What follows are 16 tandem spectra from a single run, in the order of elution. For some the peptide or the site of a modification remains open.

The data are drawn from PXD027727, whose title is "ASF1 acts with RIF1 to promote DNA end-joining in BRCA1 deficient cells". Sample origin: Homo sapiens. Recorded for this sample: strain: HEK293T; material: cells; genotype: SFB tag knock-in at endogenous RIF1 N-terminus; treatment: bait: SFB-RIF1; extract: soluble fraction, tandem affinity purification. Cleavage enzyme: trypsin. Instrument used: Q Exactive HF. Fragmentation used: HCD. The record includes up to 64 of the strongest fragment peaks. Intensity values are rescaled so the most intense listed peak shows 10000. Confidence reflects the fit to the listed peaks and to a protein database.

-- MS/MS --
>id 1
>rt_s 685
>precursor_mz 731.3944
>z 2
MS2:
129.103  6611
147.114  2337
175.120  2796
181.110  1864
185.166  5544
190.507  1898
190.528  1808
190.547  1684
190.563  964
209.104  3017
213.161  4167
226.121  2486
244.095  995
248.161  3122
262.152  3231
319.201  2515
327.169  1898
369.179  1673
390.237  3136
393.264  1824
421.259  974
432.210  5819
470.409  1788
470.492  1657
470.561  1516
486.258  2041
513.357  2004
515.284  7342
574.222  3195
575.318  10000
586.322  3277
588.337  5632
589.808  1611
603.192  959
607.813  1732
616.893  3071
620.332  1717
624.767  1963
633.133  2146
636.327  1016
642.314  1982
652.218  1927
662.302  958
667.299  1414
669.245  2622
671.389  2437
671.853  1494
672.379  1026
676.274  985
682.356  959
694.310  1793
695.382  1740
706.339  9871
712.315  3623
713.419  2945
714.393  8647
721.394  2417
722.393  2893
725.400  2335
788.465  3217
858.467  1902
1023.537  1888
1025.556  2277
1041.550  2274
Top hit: VIAHGKDH[Oxidation]PTAATK, probability 0.50 or VIAHGKDHP[Oxidation]TAATK, probability 0.05 or something unlisted, probability 0.45
The site of the modification is ambiguous.
Precursor neutral mass: 1460.774 Da
What each peak is, taking the likeliest candidate: 129.103 = y1-H2O, 147.114 = y1, 185.166 = a2, 213.161 = b2, 248.161 = y2, 319.201 = y3, 390.237 = y4, 393.264 = a4, 421.259 = b4, 486.258 = b9++, 588.337 = y6, 589.808 = y11++, 607.813 = b12++, 721.394 = b7, 722.393 = parent-H2O++, 1023.537 = y10-H2O, 1041.550 = y10

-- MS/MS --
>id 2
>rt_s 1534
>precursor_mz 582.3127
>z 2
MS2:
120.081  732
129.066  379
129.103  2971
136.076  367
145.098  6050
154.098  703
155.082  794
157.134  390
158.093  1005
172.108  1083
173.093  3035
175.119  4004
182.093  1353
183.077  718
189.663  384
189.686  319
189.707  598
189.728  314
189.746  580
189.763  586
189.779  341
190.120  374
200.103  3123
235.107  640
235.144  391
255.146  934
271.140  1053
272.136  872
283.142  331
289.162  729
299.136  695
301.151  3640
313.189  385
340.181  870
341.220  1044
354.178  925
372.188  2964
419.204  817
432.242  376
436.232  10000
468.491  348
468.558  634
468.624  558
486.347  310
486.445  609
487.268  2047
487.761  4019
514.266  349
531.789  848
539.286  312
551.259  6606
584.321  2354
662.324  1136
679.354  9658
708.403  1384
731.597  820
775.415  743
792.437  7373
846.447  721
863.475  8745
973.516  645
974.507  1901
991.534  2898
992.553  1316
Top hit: no confident match
Precursor neutral mass: 1162.611 Da

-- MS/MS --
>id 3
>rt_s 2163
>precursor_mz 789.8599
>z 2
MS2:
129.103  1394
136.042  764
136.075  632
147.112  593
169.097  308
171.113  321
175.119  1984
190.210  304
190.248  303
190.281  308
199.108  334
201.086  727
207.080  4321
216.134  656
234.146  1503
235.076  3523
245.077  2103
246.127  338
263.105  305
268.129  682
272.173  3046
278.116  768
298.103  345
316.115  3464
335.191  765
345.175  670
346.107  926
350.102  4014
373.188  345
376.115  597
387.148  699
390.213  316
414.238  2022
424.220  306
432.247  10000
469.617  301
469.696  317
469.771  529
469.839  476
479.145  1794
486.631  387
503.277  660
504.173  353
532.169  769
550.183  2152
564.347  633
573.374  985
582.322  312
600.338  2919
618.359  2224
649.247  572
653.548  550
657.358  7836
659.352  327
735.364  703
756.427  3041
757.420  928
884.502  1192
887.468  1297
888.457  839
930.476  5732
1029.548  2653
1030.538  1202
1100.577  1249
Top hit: M[+31.9898]ADEAVC[+71.0371]VGPAPTSK, probability 0.40 or something unlisted, probability 0.60
Precursor neutral mass: 1577.705 Da
What each peak is: 129.103 = y1-H2O, 136.042 = a1, 147.112 = y1, 169.097 = internal PA, 171.113 = internal AV, 199.108 = internal PT, 201.086 = internal EA, 207.080 = a2, 216.134 = y2-H2O, 234.146 = y2, 235.076 = b2, 245.077 = internal DE, 298.103 = internal ADE-H2O, 316.115 = internal ADE, 335.191 = y3, 350.102 = b3, 414.238 = y4-H2O, 432.247 = y4, 479.145 = b4, 532.169 = b5-H2O, 550.183 = b5, 582.322 = y6-H2O, 600.338 = y6, 649.247 = b6, 657.358 = y7, 756.427 = y8, 930.476 = y9, 1029.548 = y10, 1100.577 = y11

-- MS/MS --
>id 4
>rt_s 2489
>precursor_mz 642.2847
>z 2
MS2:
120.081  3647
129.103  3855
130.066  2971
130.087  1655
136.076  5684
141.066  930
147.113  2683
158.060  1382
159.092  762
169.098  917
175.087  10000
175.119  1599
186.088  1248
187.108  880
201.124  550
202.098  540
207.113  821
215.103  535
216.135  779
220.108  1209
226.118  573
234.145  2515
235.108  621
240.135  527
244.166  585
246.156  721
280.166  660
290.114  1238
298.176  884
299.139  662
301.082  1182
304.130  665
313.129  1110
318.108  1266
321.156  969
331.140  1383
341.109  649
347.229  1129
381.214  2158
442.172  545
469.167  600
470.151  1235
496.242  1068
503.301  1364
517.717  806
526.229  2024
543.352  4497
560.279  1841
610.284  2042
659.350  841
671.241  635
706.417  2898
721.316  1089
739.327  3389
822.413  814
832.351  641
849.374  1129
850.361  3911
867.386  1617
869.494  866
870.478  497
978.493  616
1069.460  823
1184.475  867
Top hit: VDW[Oxidation]QENDFSK, probability 0.90
Modified residues: oxidation on W3
Backbone bonds with an ion: 8 of 9
Taxon: Homo sapiens
Precursor neutral mass: 1282.555 Da
What each peak is: 120.081 = imm F, 129.103 = y1-H2O, 130.087 = y1-NH3, 147.113 = y1, 159.092 = imm W, 187.108 = a2, 215.103 = b2, 216.135 = y2-H2O, 234.145 = y2, 381.214 = y3, 496.242 = y4, 526.229 = y8-H2O++, 610.284 = y5, 721.316 = y6-H2O, 739.327 = y6, 849.374 = y7-H2O, 850.361 = y7-NH3, 867.386 = y7, 1069.460 = y8

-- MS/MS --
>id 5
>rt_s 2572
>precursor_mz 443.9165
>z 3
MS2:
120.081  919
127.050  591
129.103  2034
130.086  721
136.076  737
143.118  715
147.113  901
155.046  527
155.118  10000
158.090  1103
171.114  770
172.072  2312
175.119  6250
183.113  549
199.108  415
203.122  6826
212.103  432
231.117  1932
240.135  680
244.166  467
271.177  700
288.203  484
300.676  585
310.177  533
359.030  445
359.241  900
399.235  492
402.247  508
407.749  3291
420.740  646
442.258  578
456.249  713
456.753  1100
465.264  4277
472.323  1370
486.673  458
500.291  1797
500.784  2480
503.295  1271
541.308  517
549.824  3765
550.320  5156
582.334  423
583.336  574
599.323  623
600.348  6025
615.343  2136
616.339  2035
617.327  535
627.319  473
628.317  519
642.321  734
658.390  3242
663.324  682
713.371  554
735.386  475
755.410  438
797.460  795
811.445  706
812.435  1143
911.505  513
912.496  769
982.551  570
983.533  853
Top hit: VMVAN[Deamidated]RGEIAIR, probability 0.98
Modified residues: deamidation on N5
Backbone bonds with an ion: 9 of 11
Taxon: Homo sapiens
Precursor neutral mass: 1328.728 Da
What each peak is: 143.118 = internal VA-CO, 158.090 = y1-NH3, 171.114 = internal VA, 175.119 = y1, 203.122 = a2, 231.117 = b2, 271.177 = y2-NH3, 288.203 = y2, 359.241 = y3, 399.235 = y7-NH3++, 407.749 = y7++, 456.753 = y8-NH3++, 465.264 = y8++, 472.323 = y4, 500.784 = y9++, 541.308 = y10-H2O++, 550.320 = y10++, 658.390 = y6, 797.460 = y7-NH3, 911.505 = y8-H2O, 912.496 = y8-NH3, 982.551 = y9-H2O, 983.533 = y9-NH3

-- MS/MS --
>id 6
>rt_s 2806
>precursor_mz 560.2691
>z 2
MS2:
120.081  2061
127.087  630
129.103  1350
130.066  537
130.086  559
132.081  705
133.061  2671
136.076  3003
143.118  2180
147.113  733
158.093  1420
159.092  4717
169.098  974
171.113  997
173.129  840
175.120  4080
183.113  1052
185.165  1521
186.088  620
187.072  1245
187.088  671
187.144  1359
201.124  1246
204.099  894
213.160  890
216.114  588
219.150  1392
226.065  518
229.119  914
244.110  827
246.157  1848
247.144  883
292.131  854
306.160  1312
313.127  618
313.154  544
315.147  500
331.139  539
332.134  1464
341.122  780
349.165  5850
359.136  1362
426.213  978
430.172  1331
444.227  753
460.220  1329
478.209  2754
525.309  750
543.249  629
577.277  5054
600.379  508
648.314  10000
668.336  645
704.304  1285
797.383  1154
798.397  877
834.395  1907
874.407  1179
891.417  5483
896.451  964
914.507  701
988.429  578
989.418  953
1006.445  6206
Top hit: IN[+0.9840]GWAVEC[+71.0371]R, probability 0.90
Taxon: Homo sapiens
Precursor neutral mass: 1118.524 Da
What each peak is: 143.118 = internal AV-CO, 158.093 = y1-NH3, 159.092 = imm W, 171.113 = internal AV, 175.120 = y1, 201.124 = a2, 216.114 = internal GW-CO, 229.119 = b2, 244.110 = internal GW, 315.147 = internal GWA, 349.165 = y2, 359.136 = internal N[+0.9840]GW, 430.172 = internal N[+0.9840]GWA, 478.209 = y3, 577.277 = y4, 648.314 = y5, 834.395 = y6, 891.417 = y7, 988.429 = y8-H2O, 989.418 = y8-NH3, 1006.445 = y8

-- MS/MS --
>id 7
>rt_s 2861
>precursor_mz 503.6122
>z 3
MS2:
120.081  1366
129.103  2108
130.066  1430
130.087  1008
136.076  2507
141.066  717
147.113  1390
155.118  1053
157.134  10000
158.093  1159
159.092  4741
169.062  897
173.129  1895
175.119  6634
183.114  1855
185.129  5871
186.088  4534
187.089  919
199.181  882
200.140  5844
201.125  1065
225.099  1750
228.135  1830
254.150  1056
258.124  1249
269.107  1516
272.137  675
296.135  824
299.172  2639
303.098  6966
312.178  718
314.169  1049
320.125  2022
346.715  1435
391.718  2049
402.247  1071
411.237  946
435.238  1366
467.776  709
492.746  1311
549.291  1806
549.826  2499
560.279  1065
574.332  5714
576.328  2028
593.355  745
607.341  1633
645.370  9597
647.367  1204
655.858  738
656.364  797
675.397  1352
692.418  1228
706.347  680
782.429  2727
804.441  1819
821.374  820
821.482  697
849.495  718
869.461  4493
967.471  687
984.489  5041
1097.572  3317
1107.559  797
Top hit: IANILDSHAATLNR, probability 0.99
Modified residues: none
Backbone bonds with an ion: 10 of 13
Taxon: Homo sapiens
Precursor neutral mass: 1507.815 Da
What each peak is: 157.134 = a2, 158.093 = y1-NH3, 175.119 = y1, 185.129 = b2, 186.088 = internal AN, 187.089 = internal AN M+1, 200.140 = internal NI-CO, 225.099 = internal SH, 228.135 = internal NI, 272.137 = y2-NH3, 296.135 = internal SHA, 299.172 = b3, 391.718 = y7++, 402.247 = y3, 435.238 = y8++, 492.746 = y9++, 549.291 = y10++, 574.332 = y5, 645.370 = y6, 782.429 = y7, 869.461 = y8, 967.471 = y9-NH3, 984.489 = y9, 1097.572 = y10

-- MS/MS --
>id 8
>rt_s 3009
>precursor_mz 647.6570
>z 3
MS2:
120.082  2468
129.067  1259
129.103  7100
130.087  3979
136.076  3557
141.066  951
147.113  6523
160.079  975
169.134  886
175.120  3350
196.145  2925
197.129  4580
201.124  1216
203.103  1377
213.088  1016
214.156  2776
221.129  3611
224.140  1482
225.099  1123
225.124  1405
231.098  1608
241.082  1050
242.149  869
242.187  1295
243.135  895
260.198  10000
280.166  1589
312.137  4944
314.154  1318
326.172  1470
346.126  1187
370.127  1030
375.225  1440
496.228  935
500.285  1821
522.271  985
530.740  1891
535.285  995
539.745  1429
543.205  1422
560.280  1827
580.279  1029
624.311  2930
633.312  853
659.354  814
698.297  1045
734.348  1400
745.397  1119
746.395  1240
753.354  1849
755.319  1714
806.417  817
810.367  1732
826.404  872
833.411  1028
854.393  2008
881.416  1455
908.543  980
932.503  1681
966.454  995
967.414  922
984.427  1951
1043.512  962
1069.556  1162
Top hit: QLTEEDGVHSVIEEN[Deamidated]IK, probability 0.99
Modified residues: deamidation on N15
Backbone bonds with an ion: 8 of 16
Taxon: Homo sapiens
Precursor neutral mass: 1939.949 Da
What each peak is: 129.103 = y1-H2O, 130.087 = y1-NH3, 147.113 = y1, 214.156 = a2, 224.140 = b2-H2O, 225.124 = b2-NH3, 242.149 = b2, 242.187 = y2-H2O, 260.198 = y2, 326.172 = b3-NH3, 375.225 = y3, 496.228 = b9-H2O++, 535.285 = y9++, 539.745 = b10-H2O++, 633.312 = y5, 698.297 = b6-H2O, 746.395 = y6, 755.319 = b7-H2O, 854.393 = b8-H2O, 932.503 = y8, 1069.556 = y9

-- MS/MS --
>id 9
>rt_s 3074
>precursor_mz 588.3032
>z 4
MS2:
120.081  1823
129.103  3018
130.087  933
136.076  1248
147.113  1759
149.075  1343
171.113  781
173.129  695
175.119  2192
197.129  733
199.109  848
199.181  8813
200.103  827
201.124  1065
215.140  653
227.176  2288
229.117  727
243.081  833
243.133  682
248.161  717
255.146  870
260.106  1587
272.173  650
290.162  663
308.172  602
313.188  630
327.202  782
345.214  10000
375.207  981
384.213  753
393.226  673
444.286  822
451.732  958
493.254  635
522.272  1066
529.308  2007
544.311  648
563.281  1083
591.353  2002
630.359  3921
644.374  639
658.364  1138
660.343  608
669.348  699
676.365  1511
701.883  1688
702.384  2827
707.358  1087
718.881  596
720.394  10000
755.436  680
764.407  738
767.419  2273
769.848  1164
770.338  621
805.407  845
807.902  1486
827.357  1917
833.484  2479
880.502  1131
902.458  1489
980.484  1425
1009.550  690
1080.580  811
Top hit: MQLDNPSKVQ[Deamidated]QAELHTGSLPR, probability 0.50 or MQLDNPSKVQQ[Deamidated]AELHTGSLPR, probability 0.40 or MQLDN[Deamidated]PSKVQQAELHTGSLPR, probability 0.05
The site of the modification is ambiguous.
Taxon: Homo sapiens
Precursor neutral mass: 2349.184 Da
What each peak is, taking the likeliest candidate: 175.119 = y1, 243.081 = b2-NH3, 255.146 = y2-NH3, 260.106 = b2, 272.173 = y2, 313.188 = internal PSK, 375.207 = y7-H2O++, 384.213 = y7++, 529.308 = y5, 630.359 = y6, 660.343 = y12-H2O++, 669.348 = y12++, 718.881 = y13++, 767.419 = y7, 880.502 = y8, 1009.550 = y9, 1080.580 = y10

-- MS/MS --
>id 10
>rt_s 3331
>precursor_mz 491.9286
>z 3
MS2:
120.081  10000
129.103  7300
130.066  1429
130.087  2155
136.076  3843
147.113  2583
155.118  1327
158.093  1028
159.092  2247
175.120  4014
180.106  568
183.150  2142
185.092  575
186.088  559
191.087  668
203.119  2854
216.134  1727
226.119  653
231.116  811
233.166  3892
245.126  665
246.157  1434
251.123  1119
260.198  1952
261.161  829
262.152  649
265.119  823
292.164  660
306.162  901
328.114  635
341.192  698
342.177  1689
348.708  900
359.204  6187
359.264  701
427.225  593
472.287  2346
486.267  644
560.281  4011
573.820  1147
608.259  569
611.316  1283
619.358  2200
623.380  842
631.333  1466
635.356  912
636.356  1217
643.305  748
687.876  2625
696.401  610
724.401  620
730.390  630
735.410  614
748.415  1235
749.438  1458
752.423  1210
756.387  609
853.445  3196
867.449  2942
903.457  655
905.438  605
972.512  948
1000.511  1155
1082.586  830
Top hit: LFMSKN[Deamidated]ETYVLK, probability 0.99
Modified residues: deamidation on N6
Backbone bonds with an ion: 8 of 11
Taxon: Homo sapiens
Precursor neutral mass: 1472.764 Da
What each peak is: 120.081 = imm F, 129.103 = y1-H2O, 130.087 = y1-NH3, 136.076 = imm Y, 147.113 = y1, 233.166 = a2, 260.198 = y2, 261.161 = b2, 359.264 = y3, 623.380 = y5, 752.423 = y6, 867.449 = y7, 1082.586 = y9

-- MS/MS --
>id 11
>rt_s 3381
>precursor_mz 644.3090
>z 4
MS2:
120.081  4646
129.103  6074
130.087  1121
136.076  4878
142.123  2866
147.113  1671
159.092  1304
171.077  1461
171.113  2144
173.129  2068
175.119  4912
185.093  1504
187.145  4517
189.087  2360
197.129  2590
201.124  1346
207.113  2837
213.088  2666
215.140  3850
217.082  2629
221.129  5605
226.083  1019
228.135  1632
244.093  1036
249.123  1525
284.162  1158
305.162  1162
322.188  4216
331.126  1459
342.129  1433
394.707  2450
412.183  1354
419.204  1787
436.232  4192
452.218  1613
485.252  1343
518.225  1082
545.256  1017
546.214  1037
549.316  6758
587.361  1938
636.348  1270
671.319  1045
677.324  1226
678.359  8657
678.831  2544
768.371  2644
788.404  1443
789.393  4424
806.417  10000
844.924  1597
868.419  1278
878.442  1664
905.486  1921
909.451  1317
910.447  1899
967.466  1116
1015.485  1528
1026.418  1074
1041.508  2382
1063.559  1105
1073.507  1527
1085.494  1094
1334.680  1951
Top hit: ITSENPDEGFKPSSGTVQELNFR with a sodium ion in place of a proton (+21.982 Da); the site is not settled, probability 0.90
Precursor neutral mass: 2573.207 Da
What each peak is: 120.081 = imm F, 171.077 = internal TS-H2O, 173.129 = internal TV-CO, 175.119 = y1, 185.093 = internal PS, 187.145 = a2, 189.087 = internal TS, 197.129 = b2-H2O, 201.124 = internal TV, 213.088 = internal PD, 215.140 = b2, 217.082 = internal SE, 226.083 = internal EN-H2O, 228.135 = internal VQ, 244.093 = internal EN, 284.162 = b3-H2O, 305.162 = y2-NH3, 322.188 = y2, 331.126 = internal SEN, 394.707 = y6-H2O++, 419.204 = y3-NH3, 436.232 = y3, 545.256 = b5, 549.316 = y4, 677.324 = y18+++, 678.359 = y5, 788.404 = y6-H2O, 789.393 = y6-NH3, 806.417 = y6, 905.486 = y7, 909.451 = y16++, 1015.485 = y18++, 1063.559 = y9, 1334.680 = y12

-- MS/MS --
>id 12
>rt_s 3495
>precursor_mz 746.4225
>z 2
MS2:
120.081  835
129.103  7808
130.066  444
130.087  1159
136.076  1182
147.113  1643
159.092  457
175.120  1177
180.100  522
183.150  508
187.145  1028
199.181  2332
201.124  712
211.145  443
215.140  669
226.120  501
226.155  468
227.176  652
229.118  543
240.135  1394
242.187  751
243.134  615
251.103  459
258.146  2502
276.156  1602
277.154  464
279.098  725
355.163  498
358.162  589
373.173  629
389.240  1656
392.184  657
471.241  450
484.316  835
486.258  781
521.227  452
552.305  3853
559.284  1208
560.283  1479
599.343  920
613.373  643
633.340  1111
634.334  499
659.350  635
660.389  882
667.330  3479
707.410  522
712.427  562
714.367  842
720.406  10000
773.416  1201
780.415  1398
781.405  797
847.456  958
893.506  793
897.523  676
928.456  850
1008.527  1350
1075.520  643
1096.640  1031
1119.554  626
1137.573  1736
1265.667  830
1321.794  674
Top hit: ILKEDILN[Deamidated]YLEK, probability 0.99
Modified residues: deamidation on N8
Backbone bonds with an ion: 10 of 11
Taxon: Homo sapiens
Precursor neutral mass: 1490.830 Da
What each peak is: 129.103 = y1-H2O, 130.087 = y1-NH3, 136.076 = imm Y, 147.113 = y1, 199.181 = a2, 201.124 = internal DI-CO, 215.140 = internal LE-CO, 227.176 = b2, 229.118 = internal DI, 242.187 = internal LK, 243.134 = internal LE, 251.103 = internal N[Deamidated]Y-CO, 258.146 = y2-H2O, 276.156 = y2, 277.154 = internal YL, 279.098 = internal N[Deamidated]Y, 355.163 = internal KED-H2O, 358.162 = internal EDI, 373.173 = internal KED, 389.240 = y3, 392.184 = internal LN[Deamidated]Y, 484.316 = b4, 486.258 = internal LKED, 521.227 = internal N[Deamidated]YLE, 552.305 = y4, 560.283 = y9-H2O++, 599.343 = b5, 633.340 = y10++, 667.330 = y5, 712.427 = b6, 780.415 = y6, 893.506 = y7, 1008.527 = y8, 1119.554 = y9-H2O, 1137.573 = y9, 1265.667 = y10

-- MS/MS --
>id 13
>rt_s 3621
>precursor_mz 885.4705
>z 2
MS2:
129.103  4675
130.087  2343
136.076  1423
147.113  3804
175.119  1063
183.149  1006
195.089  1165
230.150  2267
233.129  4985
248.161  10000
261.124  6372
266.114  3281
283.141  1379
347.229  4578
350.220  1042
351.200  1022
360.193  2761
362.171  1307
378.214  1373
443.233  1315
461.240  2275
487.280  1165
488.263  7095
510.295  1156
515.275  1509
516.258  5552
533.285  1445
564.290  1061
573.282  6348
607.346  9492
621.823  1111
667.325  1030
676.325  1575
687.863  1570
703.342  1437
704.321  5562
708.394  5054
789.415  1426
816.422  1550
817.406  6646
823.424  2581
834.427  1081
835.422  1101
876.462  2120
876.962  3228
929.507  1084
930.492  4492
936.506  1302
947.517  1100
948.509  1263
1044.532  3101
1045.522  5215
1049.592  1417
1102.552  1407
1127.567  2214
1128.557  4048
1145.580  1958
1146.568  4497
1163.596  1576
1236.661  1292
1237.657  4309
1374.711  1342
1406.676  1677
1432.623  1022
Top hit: QGPLHGMLIN[Deamidated]TPYVTK, probability 0.99
Modified residues: deamidation on N10
Backbone bonds with an ion: 12 of 15
Taxon: Homo sapiens
Precursor neutral mass: 1768.926 Da
What each peak is: 129.103 = y1-H2O, 130.087 = y1-NH3, 136.076 = imm Y, 147.113 = y1, 195.089 = internal HG, 230.150 = y2-H2O, 233.129 = internal PY-CO, 248.161 = y2, 261.124 = internal PY, 266.114 = b3-NH3, 283.141 = b3, 347.229 = y3, 360.193 = internal PYV, 362.171 = internal TPY, 378.214 = b4-H2O, 461.240 = internal TPYV, 510.295 = y4, 515.275 = b5-H2O, 516.258 = b5-NH3, 533.285 = b5, 573.282 = b6-NH3, 607.346 = y5, 621.823 = b12-H2O++, 687.863 = y12++, 703.342 = b7-H2O, 704.321 = b7-NH3, 708.394 = y6, 816.422 = b8-H2O, 817.406 = b8-NH3, 823.424 = y7, 834.427 = b8, 876.462 = parent-H2O++, 876.962 = parent-NH3++, 929.507 = b9-H2O, 930.492 = b9-NH3, 936.506 = y8, 947.517 = b9, 1044.532 = b10-H2O, 1045.522 = b10-NH3, 1049.592 = y9, 1145.580 = b11-H2O, 1146.568 = b11-NH3, 1163.596 = b11, 1237.657 = y11, 1374.711 = y12, 1406.676 = b13-NH3

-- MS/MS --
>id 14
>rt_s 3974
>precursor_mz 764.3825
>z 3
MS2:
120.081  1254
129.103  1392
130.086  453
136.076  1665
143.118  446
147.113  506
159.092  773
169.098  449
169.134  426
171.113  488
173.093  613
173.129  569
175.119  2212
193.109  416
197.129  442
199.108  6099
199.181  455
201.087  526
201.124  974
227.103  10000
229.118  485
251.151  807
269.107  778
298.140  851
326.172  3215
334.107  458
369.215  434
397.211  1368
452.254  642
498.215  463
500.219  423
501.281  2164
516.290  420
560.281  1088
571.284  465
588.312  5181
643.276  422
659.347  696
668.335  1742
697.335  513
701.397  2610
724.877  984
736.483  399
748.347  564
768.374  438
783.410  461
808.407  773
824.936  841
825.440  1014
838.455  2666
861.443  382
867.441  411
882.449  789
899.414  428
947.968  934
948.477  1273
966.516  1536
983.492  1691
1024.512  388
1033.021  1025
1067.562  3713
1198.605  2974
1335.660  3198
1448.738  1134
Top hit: PEVAMDSIIHMTQHISPTQR, probability 0.99
Modified residues: none
Backbone bonds with an ion: 15 of 19
Taxon: Homo sapiens
Precursor neutral mass: 2290.126 Da
What each peak is: 143.118 = internal VA-CO, 171.113 = internal VA, 173.129 = internal SI-CO, 175.119 = y1, 199.108 = a2, 201.124 = internal SI, 227.103 = b2, 229.118 = internal EV, 251.151 = internal IH, 269.107 = internal HM, 326.172 = b3, 334.107 = internal MDS, 369.215 = a4, 397.211 = b4, 498.215 = internal HMTQ, 501.281 = y4, 571.284 = y5-NH3, 588.312 = y5, 643.276 = b6, 668.335 = y11++, 701.397 = y6, 724.877 = y12++, 824.936 = y14++, 825.440 = y14++ M+1, 838.455 = y7, 882.449 = y15++, 947.968 = y16++, 948.477 = y16++ M+1, 966.516 = y8, 983.492 = y17++, 1024.512 = y18-NH3++, 1033.021 = y18++, 1067.562 = y9, 1198.605 = y10, 1335.660 = y11, 1448.738 = y12

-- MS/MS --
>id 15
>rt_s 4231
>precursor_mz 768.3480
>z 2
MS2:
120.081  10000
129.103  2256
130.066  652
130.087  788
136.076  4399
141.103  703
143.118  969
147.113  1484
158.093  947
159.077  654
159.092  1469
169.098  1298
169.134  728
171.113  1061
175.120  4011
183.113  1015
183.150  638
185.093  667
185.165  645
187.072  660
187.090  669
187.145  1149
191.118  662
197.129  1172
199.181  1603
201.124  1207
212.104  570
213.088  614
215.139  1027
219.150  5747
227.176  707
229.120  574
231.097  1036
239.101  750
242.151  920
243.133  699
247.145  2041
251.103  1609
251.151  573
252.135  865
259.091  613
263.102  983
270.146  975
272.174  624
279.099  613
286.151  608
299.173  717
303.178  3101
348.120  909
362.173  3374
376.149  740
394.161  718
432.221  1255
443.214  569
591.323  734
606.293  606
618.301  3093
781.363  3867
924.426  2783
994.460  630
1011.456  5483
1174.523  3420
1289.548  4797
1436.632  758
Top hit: VFDYSE[Methyl]YWEGAR, probability 0.90
Modified residues: methylation on E6
Backbone bonds with an ion: 9 of 11
Taxon: Homo sapiens
Precursor neutral mass: 1534.681 Da
What each peak is: 120.081 = imm F, 136.076 = imm Y, 158.093 = y1-NH3, 159.077 = internal EG-CO, 159.092 = imm W, 175.120 = y1, 187.072 = internal EG, 213.088 = internal SE[Methyl]-H2O, 219.150 = a2, 231.097 = internal SE[Methyl], 247.145 = b2, 251.103 = internal YS, 263.102 = internal FD, 279.099 = internal DY, 286.151 = y3-NH3, 303.178 = y3, 362.173 = b3, 376.149 = internal YSE[Methyl]-H2O, 394.161 = internal YSE[Methyl], 432.221 = y4, 618.301 = y5, 781.363 = y6, 924.426 = y7, 1011.456 = y8, 1174.523 = y9, 1289.548 = y10

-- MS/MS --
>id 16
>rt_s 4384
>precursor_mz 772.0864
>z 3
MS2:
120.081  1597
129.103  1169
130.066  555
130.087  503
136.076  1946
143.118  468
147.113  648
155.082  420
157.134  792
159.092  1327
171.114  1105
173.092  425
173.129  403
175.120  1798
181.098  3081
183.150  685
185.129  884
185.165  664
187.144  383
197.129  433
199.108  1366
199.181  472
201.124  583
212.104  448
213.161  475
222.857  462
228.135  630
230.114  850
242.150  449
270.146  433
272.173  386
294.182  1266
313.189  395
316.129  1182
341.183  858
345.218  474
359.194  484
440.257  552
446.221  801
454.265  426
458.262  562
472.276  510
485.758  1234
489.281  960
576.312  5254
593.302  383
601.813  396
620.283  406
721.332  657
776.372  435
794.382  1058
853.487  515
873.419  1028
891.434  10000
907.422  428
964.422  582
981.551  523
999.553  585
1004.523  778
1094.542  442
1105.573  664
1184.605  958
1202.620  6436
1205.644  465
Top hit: IASSIVAQTAGIPTLPW[Dioxidation]SGSGLR, probability 0.90
Modified residues: dioxidation on W17
Backbone bonds with an ion: 12 of 22
Taxon: Homo sapiens
Precursor neutral mass: 2313.237 Da
What each peak is: 143.118 = internal VA-CO, 155.082 = internal TA-H2O, 157.134 = a2, 159.092 = imm W, 171.114 = internal VA, 173.092 = internal TA, 173.129 = internal SI-CO, 175.120 = y1, 181.098 = internal PT-H2O, 185.129 = b2, 185.165 = internal IV-CO, 199.108 = internal PT, 201.124 = internal SI, 212.104 = internal QT-H2O, 213.161 = internal IV, 230.114 = internal QT, 242.150 = internal AGI, 316.129 = internal PW[Dioxidation], 341.183 = b4-H2O, 359.194 = b4, 446.221 = y8++, 454.265 = b5-H2O, 472.276 = b5, 489.281 = y5, 576.312 = y6, 593.302 = y11-NH3++, 601.813 = y11++, 776.372 = y7-H2O, 794.382 = y7, 853.487 = b9-H2O, 873.419 = y8-H2O, 891.434 = y8, 999.553 = b11, 1004.523 = y9, 1105.573 = y10, 1184.605 = y11-H2O, 1202.620 = y11